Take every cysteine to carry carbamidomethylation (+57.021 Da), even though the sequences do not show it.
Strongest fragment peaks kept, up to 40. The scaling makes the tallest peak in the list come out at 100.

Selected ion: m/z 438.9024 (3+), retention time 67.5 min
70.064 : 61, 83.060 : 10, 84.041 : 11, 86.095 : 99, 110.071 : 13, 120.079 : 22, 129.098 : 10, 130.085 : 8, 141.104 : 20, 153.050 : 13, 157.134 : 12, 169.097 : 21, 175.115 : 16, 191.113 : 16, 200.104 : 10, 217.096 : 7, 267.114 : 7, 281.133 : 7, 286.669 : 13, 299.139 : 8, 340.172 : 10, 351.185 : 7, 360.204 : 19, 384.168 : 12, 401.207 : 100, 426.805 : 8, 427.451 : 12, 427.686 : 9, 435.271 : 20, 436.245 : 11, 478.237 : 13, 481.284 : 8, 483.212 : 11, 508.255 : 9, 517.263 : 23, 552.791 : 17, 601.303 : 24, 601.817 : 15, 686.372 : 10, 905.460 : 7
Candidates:
1) LPAQADFHLFR 99%
Mods: none
Theoretical neutral mass: 1313.6881 Da
Error: -2.0 ppm
Annotation:
401.207 y10 3+
86.095 imm L/I
70.064 imm P
601.303 y10 2+
517.263 y8 2+
120.079 imm F
169.097 internal PA
435.271 y3
360.204 y5 2+
552.791 y9 2+
110.071 imm H
286.669 y4 2+
200.104 internal AQ
508.255 y8-H2O 2+
481.284 b5
905.460 y7

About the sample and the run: The sample analysed here came from Morus alba. Lyophilized cells washed, phenol protein extraction, methanol/ammonium acetate precipitation, trypsin digestion, C18 cleanup; Agilent 1290 UHPLC with AdvanceBio Peptide mapping column, 3-40% ACN gradient, 6550 iFunnel Q-TOF, Auto MS/MS top 20, label-free. Recorded for this sample: material: suspension culture cells; extract: total protein, phenol extraction, tryptic digest. Enzyme used for proteolysis: trypsin. Acquired on 6550 iFunnel Q-TOF LC/MS with CID.